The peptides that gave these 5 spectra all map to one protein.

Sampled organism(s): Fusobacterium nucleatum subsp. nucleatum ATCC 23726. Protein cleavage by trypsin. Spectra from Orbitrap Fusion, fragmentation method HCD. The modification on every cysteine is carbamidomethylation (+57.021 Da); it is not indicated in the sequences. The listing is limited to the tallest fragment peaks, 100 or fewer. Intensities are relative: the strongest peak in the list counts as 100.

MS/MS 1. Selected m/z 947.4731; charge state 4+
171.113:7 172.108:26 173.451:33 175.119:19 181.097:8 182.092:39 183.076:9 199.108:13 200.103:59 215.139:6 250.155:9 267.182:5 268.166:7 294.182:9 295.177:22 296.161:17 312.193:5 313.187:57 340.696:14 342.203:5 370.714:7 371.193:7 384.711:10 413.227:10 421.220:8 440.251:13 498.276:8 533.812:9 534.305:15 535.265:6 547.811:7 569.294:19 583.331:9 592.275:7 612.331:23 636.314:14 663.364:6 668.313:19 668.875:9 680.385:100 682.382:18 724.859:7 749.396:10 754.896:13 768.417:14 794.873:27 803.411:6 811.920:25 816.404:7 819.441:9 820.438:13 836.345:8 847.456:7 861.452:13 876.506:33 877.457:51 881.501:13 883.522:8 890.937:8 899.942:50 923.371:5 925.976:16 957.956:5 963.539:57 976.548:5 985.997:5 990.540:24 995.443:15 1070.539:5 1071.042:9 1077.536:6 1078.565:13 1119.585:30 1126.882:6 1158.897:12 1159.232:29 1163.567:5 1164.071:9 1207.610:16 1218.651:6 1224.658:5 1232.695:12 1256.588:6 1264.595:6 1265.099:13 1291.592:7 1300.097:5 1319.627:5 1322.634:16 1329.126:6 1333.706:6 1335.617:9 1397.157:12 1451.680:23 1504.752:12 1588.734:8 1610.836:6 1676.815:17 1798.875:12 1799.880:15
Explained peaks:
175.119 → y1
413.227 → y3
583.331 → y5
680.385 → y6
340.696 → y6++
876.506 → y8
963.539 → y9
1078.565 → y10
1207.610 → y11
1322.634 → y12
1451.680 → y13
1588.734 → y14
794.873 → y14++
1798.875 → y16
899.942 → y16++
1070.539 → y19++
1163.567 → y21++
1264.595 → y23++
1397.157 → y25++
1158.897 → y31+++
200.103 → b2
313.187 → b3
1159.232 → b32+++
663.364 → y6-NH3
890.937 → y16-H2O++
1319.627 → y24-H2O++
182.092 → b2-H2O
183.076 → b2-NH3
295.177 → b3-H2O
296.161 → b3-NH3
976.548 → b9-H2O
985.997 → b18-H2O++
172.108 → a2
171.113 → int. GL
181.097 → int. PT-H2O
199.108 → int. PT
215.139 → int. TI
268.166 → int. PGL
294.182 → int. PVP
312.193 → int. IPT
342.203 → int. DLL
371.193 → int. IQE
440.251 → int. PTIQ
569.294 → int. PTIQE
592.275 → int. PLHED
682.382 → int. PTIQEI
1071.042 → y19++ iso1
1164.071 → y21++ iso1
1265.099 → y23++ iso1
1799.880 → y16 iso1
Plausible peptides:
1. QAIPTIQEIHQSDADLLDPLHEDEDSPVPGLTHR | 99%
Likely also present: TYRIPHIGGVEIGDNVEIGALTTVCR (3+, m/z 947.50): b3 421.220, b4 534.305, y4 535.265, y5 636.314, y6 749.396, b6 768.417, y7 820.438, y8 877.457, b7 881.501, y9 990.540, y10 1119.585, y11 1218.651, y14 1504.752

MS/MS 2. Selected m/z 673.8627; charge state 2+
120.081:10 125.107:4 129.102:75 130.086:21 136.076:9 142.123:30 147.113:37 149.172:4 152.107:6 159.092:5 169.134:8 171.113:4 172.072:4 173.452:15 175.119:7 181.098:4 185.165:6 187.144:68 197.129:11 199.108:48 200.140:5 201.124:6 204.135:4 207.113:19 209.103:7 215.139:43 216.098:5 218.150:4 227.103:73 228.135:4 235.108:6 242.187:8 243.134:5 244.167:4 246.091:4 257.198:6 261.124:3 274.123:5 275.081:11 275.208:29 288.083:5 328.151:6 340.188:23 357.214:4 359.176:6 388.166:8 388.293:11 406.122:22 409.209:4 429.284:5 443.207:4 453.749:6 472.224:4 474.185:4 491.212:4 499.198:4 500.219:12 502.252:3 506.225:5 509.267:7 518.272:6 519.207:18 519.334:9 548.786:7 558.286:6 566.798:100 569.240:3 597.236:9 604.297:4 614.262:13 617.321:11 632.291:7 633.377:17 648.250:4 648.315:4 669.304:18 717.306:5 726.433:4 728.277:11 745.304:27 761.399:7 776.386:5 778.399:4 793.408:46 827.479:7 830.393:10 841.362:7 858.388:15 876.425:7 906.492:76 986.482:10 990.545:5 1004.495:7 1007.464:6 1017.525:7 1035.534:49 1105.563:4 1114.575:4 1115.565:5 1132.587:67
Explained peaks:
147.113 → y1
275.208 → y2
388.293 → y3
519.334 → y4
633.377 → y5
793.408 → y6
906.492 → y7
453.749 → y7++
1035.534 → y8
518.272 → y8++
1132.587 → y9
566.798 → y9++
617.321 → y10++
215.139 → b2
129.102 → y1-H2O
130.086 → y1-NH3
257.198 → y2-H2O
776.386 → y6-NH3
1017.525 → y8-H2O
509.267 → y8-H2O++
1114.575 → y9-H2O
1115.565 → y9-NH3
558.286 → y9-NH3++
197.129 → b2-H2O
187.144 → a2
171.113 → int. TP-CO
181.098 → int. TP-H2O
199.108 → int. TP
227.103 → int. PE
242.187 → int. LK
243.134 → int. EL
246.091 → int. NM
274.123 → int. LC
275.081 → int. CN
328.151 → int. TPE
340.188 → int. PEL
359.176 → int. NML
388.166 → int. LCN
406.122 → int. CNM
500.219 → int. PELC
519.207 → int. LCNM
614.262 → int. PELCN
745.304 → int. PELCNM
Plausible peptides:
1. ITPELCNMLKK | 99%

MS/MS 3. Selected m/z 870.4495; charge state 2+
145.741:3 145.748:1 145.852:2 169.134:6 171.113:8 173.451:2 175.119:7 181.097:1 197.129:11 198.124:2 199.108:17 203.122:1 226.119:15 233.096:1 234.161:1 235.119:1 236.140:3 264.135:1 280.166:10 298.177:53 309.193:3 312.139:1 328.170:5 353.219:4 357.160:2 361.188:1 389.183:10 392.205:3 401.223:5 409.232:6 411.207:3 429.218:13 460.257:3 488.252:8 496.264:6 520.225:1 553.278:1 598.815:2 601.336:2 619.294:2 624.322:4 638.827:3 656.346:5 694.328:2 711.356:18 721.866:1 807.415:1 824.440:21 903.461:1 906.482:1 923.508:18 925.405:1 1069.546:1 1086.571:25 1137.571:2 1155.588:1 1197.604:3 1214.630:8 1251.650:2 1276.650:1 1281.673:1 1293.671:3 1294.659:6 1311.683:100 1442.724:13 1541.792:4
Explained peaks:
175.119 → y1
409.232 → y3
496.264 → y4
624.322 → y5
711.356 → y6
824.440 → y7
923.508 → y8
1086.571 → y9
1214.630 → y10
1311.683 → y11
656.346 → y11++
1442.724 → y12
721.866 → y12++
1541.792 → y13
199.108 → b2
298.177 → b3
429.218 → b4
392.205 → y3-NH3
694.328 → y6-NH3
807.415 → y7-NH3
906.482 → y8-NH3
1069.546 → y9-NH3
1197.604 → y10-NH3
598.815 → y10-H2O++
1293.671 → y11-H2O
1294.659 → y11-NH3
181.097 → b2-H2O
280.166 → b3-H2O
411.207 → b4-H2O
171.113 → a2
401.223 → a4
169.134 → int. PV-CO
197.129 → int. PV
198.124 → int. PQ-CO
226.119 → int. PQ
235.119 → int. PH
328.170 → int. PVM
357.160 → int. MPQ
389.183 → int. PQY
488.252 → int. PQYV
520.225 → int. MPQY
553.278 → int. PVMPQ
601.336 → int. PQYVI
Plausible peptides:
1. TPVMPQYVISQSPHR | 99%

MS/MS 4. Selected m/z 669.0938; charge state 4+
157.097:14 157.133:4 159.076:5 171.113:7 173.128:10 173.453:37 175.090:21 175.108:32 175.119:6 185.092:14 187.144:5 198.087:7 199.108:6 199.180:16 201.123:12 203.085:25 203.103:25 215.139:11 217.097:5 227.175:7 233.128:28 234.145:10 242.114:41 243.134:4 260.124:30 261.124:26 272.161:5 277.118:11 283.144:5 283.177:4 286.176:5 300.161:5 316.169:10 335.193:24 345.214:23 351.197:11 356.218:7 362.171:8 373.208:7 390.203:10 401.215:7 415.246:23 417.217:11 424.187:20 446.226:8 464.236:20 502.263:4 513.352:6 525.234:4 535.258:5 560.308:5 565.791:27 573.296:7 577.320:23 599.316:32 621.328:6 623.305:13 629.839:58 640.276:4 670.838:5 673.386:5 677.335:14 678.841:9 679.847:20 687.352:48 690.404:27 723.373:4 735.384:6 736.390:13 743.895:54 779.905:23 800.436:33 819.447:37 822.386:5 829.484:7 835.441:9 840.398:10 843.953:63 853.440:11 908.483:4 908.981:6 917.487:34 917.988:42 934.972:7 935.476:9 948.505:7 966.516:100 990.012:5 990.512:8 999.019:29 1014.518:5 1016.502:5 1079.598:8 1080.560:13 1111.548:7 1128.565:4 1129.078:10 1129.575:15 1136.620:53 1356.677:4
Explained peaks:
513.352 → y4
673.386 → y5
829.484 → y6
415.246 → y6++
573.296 → y9++
629.839 → y10++
687.352 → y11++
743.895 → y12++
800.436 → y13++
843.953 → y14++
917.487 → y15++
999.019 → y16++
1080.560 → y17++
1129.078 → y18++
203.085 → b2
316.169 → b3
417.217 → b4
677.335 → b6
840.398 → b7
1014.518 → y8-NH3
1128.565 → y9-NH3
621.328 → y10-NH3++
1356.677 → y11-NH3
678.841 → y11-NH3++
735.384 → y12-NH3++
835.441 → y14-NH3++
908.483 → y15-H2O++
908.981 → y15-NH3++
990.012 → y16-H2O++
990.512 → y16-NH3++
822.386 → b7-H2O
175.090 → a2
286.176 → int. AIT
362.171 → int. TPY
424.187 → int. PYY
525.234 → int. TPYY
917.988 → y15++ iso1
1129.575 → y18++ iso1
Plausible peptides:
1. MAITPYYFSLIDLNSDRCPIRK | 99%
Likely also present: TTGIFELLETSK (2+, m/z 669.86): b2 203.103, y2 234.145, b3 260.124, y3 335.193, b4 373.208, y4 464.236, y5 577.320, y6 690.404, y7 819.447, y8 966.516, y9 1079.598, y10 1136.620

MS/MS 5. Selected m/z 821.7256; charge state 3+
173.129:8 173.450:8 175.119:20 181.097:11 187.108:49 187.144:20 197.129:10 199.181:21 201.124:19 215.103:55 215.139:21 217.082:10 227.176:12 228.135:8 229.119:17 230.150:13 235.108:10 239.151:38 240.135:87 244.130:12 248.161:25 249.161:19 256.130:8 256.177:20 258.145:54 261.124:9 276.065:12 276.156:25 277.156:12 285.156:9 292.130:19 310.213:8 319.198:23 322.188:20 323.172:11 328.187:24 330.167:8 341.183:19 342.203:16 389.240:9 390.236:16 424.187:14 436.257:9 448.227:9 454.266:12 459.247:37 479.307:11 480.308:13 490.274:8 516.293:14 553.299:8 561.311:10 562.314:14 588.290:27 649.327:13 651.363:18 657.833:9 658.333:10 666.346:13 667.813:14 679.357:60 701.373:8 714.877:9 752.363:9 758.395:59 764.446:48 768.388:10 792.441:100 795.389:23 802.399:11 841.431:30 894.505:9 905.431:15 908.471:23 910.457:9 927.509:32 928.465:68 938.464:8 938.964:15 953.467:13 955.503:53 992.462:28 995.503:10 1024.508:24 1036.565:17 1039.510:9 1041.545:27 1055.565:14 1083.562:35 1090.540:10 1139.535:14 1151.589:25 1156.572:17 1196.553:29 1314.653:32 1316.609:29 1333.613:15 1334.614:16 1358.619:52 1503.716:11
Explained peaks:
175.119 → y1
322.188 → y2
459.247 → y3
588.290 → y4
701.373 → y5
758.395 → y6
905.431 → y7
992.462 → y8
256.177 → b2
516.293 → b4
679.357 → b5
792.441 → b6
955.503 → b7
1083.562 → b8
1358.619 → b10
841.431 → y7-CH4SO
928.465 → y8-CH4SO
1041.545 → y9-CH4SO
1156.572 → y10-CH4SO
1316.609 → y11-CH4SO
239.151 → b2-NH3
651.363 → a5
764.446 → a6
927.509 → a7
1055.565 → a8
424.187 → int. PYY
Plausible peptides:
1. VRPYYIYQCDLSM[+15.9949]GLEHFR | 99%
Likely also present: DVIYDKIENYIEK (2+, m/z 821.43): b2 215.103, y2 276.156, b3 328.187, y3 389.240, y5 666.346, y6 795.389, y7 908.471, y8 1036.565, b9 1090.540, y9 1151.589, y10 1314.653

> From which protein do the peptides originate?
L-lysine 2,3-aminomutase (kamA, Q8RHX4).

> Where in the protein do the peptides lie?
MAITPYYFSLIDLNSDRCPIRK (59-80), QAIPTIQEIHQSDADLLDPLHEDEDSPVPGLTHR (81-114), ITPELCNMLKK (213-223), VRPYYIYQCDLSMGLEHFR (286-304), TPVMPQYVISQSPHR (340-354).

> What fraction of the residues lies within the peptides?
101 of 425 residues, which is 24%.